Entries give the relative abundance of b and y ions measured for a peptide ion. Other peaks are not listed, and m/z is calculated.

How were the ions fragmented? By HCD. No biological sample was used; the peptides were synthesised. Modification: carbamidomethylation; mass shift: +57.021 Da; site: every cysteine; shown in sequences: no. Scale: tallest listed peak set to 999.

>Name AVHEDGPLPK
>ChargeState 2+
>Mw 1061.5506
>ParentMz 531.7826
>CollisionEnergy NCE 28
mass/charge	Rel. Int.	annotation
147.113	25	y1
171.113	54	b2
244.166	388	y2
308.172	122	b3
353.661	18	b7²⁺
357.250	6	y3
410.203	4	b8²⁺
437.214	47	b4
446.730	999	y8²⁺
454.302	8	y4
458.730	4	b9²⁺
496.264	79	y9²⁺
511.324	105	y5
552.241	72	b5
609.263	44	b6
626.351	78	y6
706.315	25	b7
755.393	185	y7
819.400	210	b8
892.452	159	y8
916.452	4	b9

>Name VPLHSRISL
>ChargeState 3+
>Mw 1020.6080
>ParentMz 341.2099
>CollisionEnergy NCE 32
mass/charge	Rel. Int.	annotation
110.071	484	immonium H
132.102	58	y1
197.128	7	b2
219.134	53	y2
332.218	9	y3
356.709	688	y6²⁺
413.251	97	y7²⁺
461.777	58	y8²⁺
488.319	70	y4
575.351	765	y5
712.410	999	y6
825.494	315	y7

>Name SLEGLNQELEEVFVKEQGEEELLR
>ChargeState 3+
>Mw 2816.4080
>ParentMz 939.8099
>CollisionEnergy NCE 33
mass/charge	Rel. Int.	annotation
175.119	394	y1
201.123	999	b2
288.203	90	y2
330.166	191	b3
387.187	324	b4
401.287	159	y3
500.271	118	b5
530.330	111	y4
615.820	333	y10²⁺
659.372	128	y5
665.354	119	y11²⁺
738.888	189	y12²⁺
788.415	146	y6
788.422	146	y13²⁺
845.436	435	y7
852.944	77	y14²⁺
917.465	231	y15²⁺
973.495	312	y8
974.007	203	y16²⁺
1038.528	172	y17²⁺
1102.537	645	y9
1102.558	645	y18²⁺
1159.579	251	y19²⁺
1230.632	494	y10
1244.632	127	y21²⁺
1329.701	191	y11
1476.769	314	y12
1575.838	108	y13
1704.880	70	y14

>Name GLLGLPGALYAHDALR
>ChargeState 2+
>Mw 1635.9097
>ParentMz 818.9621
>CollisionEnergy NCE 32
mass/charge	Rel. Int.	annotation
171.113	35	b2
175.119	20	y1
284.197	41	b3
341.218	258	b4
359.240	60	y3
454.302	44	b5
474.267	35	y4
479.759	13	y8²⁺
515.277	12	y9²⁺
543.788	25	y10²⁺
592.315	459	y11²⁺
608.377	5	b7
611.326	42	y5
648.857	29	y12²⁺
677.367	17	y13²⁺
682.363	76	y6
733.909	17	y14²⁺
845.426	85	y7
958.510	52	y8
1029.548	20	y9
1086.569	65	y10
1163.657	6	b12
1183.622	999	y11
1296.706	17	y12
1353.727	64	y13
1462.805	5	b15

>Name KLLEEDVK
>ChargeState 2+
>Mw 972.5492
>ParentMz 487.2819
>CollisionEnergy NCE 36
mass/charge	Rel. Int.	annotation
147.113	999	y1
242.186	58	b2
246.181	626	y2
361.208	167	y3
490.251	120	y4
619.293	192	y5
728.383	202	b6
732.377	419	y6
845.461	267	y7

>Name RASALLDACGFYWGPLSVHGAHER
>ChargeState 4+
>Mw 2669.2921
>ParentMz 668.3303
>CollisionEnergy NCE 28
mass/charge	Rel. Int.	annotation
175.119	116	y1
304.162	35	y2
306.695	65	b6²⁺
364.208	109	b7²⁺
386.215	48	b4
399.727	138	b8²⁺
441.220	44	y3
479.742	25	b9²⁺
499.299	268	b5
503.585	33	y13³⁺
508.253	47	b10²⁺
512.258	28	y4
551.791	296	y10²⁺
569.279	148	y5
580.302	908	y11²⁺
581.787	69	b11²⁺
612.383	166	b6
624.958	100	y16³⁺
673.342	999	y12²⁺
706.338	154	y6
727.410	356	b7
754.873	675	y13²⁺
756.359	74	b13²⁺
762.369	47	y20³⁺
798.447	241	b8
805.406	83	y7
828.408	136	y14²⁺
856.918	412	y15²⁺
889.938	56	b16²⁺
892.438	87	y8
936.934	134	y16²⁺
958.477	88	b9
1015.499	204	b10
1102.575	51	y10
1159.597	60	y11
1162.567	145	b11

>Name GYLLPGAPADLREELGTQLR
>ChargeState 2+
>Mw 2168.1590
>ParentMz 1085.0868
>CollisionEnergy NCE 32
mass/charge	Rel. Int.	annotation
175.119	237	y1
221.092	260	b2
288.203	24	y2
334.176	697	b3
416.262	27	y3
447.260	68	b4
517.309	23	y4
574.331	47	y5
607.846	999	y10²⁺
612.840	23	b12²⁺
665.360	28	y11²⁺
672.372	92	b7
687.415	160	y6
749.405	90	y13²⁺
784.923	52	y14²⁺
813.434	12	y15²⁺
816.457	98	y7
861.960	344	y16²⁺
918.502	62	y17²⁺
945.500	56	y8
955.488	86	b10
975.044	37	y18²⁺
1056.576	15	y19²⁺
1068.572	25	b11
1214.685	277	y10
1353.716	18	b13
1482.759	65	b14
1497.802	27	y13
1625.861	17	y15
1722.913	63	y16
1995.055	29	b19

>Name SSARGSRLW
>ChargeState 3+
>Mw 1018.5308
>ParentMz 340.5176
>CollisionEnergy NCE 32
mass/charge	Rel. Int.	annotation
175.071	48	b2
205.097	145	y1
318.181	44	y2
351.686	20	b7²⁺
387.722	53	y6²⁺
423.241	501	y7²⁺
459.231	25	b5
466.757	999	y8²⁺
474.282	17	y3
561.314	34	y4
618.336	377	y5

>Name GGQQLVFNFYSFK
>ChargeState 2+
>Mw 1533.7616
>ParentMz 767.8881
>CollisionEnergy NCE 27
mass/charge	Rel. Int.	annotation
115.050	67	b2
147.113	64	y1
243.109	286	b3
294.181	81	y2
371.167	224	b4
381.213	261	y3
484.251	288	b5
526.266	12	y8²⁺
544.277	162	y4
583.320	154	b6
646.837	22	y10²⁺
691.345	125	y5
710.867	14	y11²⁺
730.388	48	b7
739.377	6	y12²⁺
805.388	270	y6
844.431	8	b8
952.456	999	y7
991.500	22	b9
1051.525	966	y8
1154.563	15	b10
1164.609	494	y9
1292.667	169	y10

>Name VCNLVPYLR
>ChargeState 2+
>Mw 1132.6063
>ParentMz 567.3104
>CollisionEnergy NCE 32
mass/charge	Rel. Int.	annotation
175.119	64	y1
260.106	330	b2
274.663	10	y4²⁺
288.203	13	y2
374.149	193	b3
451.266	20	y3
487.233	172	b4
517.776	39	y8²⁺
548.319	999	y4
586.302	21	b5
647.388	391	y5
760.472	197	y6
874.515	679	y7
1034.545	58	y8

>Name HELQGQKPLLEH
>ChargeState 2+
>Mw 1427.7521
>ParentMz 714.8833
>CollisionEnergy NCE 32
mass/charge	Rel. Int.	annotation
156.077	777	y1
267.109	999	b2
285.119	234	y2
380.193	193	b3
398.203	130	y3
508.251	177	b4
511.287	23	y4
516.285	22	b9²⁺
565.273	62	b5
572.827	19	b10²⁺
581.833	52	y10²⁺
608.340	426	y5
637.349	56	b11²⁺
646.354	159	y11²⁺
693.331	215	b6
736.435	95	y6
821.426	194	b7
864.494	21	y7
921.515	187	y8
1031.563	120	b9
1049.574	61	y9
1144.647	183	b10
1162.658	343	y10
1273.690	296	b11
1291.700	114	y11